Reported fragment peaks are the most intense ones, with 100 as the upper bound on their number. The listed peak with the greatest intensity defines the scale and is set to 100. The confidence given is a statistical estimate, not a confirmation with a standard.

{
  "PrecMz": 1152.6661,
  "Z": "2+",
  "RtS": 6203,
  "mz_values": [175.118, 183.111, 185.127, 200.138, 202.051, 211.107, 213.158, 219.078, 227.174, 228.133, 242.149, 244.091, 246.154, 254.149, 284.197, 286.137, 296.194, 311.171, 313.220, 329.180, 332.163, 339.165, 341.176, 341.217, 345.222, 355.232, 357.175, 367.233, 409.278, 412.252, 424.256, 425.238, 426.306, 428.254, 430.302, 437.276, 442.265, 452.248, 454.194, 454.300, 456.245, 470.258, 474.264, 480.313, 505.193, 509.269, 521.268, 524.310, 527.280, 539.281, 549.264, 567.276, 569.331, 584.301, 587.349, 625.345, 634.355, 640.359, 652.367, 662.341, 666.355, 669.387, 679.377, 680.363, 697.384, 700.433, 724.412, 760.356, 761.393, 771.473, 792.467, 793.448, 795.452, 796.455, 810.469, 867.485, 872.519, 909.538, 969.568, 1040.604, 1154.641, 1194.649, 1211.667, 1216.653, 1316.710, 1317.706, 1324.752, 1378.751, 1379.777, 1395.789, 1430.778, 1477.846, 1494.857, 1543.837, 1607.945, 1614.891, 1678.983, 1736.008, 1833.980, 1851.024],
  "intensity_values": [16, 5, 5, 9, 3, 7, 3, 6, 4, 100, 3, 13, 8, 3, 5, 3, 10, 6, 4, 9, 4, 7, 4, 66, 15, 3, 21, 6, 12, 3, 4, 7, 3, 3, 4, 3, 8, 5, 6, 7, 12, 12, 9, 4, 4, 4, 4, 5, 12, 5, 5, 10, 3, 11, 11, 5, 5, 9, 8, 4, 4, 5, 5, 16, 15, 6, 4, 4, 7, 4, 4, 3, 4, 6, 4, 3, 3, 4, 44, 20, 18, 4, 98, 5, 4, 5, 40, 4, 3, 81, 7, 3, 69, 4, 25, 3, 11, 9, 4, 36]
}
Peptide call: LNLLN[Deamidated]GAIVAIGNAPTALLEVAR [0.99]
Elemental formula: C103H178N28O31; Monoisotopic mass: 2303.3213 Da; Mass error: -1.6 ppm; Backbone bonds with an ion: 21 of 22; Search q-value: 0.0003; Measured neutral mass: 2303.318 Da; Order taken from the database: L1-N2
Ions assigned:
  228.133 b2
  1211.667 y12
  1395.789 y14
  1494.857 y15
  341.217 b3
  969.568 y9
  1324.752 y13
  1851.024 y19
  1607.945 y16
  357.175 int LN[Deamidated]GA
  1040.604 y10
  1154.641 y11
  680.363 b7-17
  175.118 y1
  697.384 b7
  345.222 y3
  244.091 int N[Deamidated]GA
  456.245 int NLLN[Deamidated]
  1678.983 y17
  587.349 y5
  474.264 y4
  1736.008 y18
  200.138 a2
  246.154 y2
  454.300 b4
  211.107 b2-17
  700.433 y6
  679.377 b7-18
  669.387 a7
  185.127 int AI
  284.197 int AIV
  1194.649 y12-17
  1378.751 y14-17
  313.220 a3
  771.473 y7
  227.174 int LL
  909.538 b9
  810.469 b8
  569.331 b5
  793.448 b8-17
  286.137 int LN[Deamidated]G
  437.276 b4-17
  213.158 int IV
  242.149 int GAI
  426.306 a4
  355.232 int AIVA
  872.519 y8

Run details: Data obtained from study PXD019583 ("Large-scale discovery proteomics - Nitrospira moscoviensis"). The sample analysed here came from Nitrospira moscoviensis. The sample: run type: fraction series; strain: M-1; genome: NZ_CP011801.1; material: cells; medium: NOB mineral salts medium with nitrite; setting: membrane bioreactor, steady state; extract: soluble protein fraction, high pH reversed-phase fractionated; fraction: high pH fraction 7. Protein cleavage by trypsin. Spectra from Q Exactive.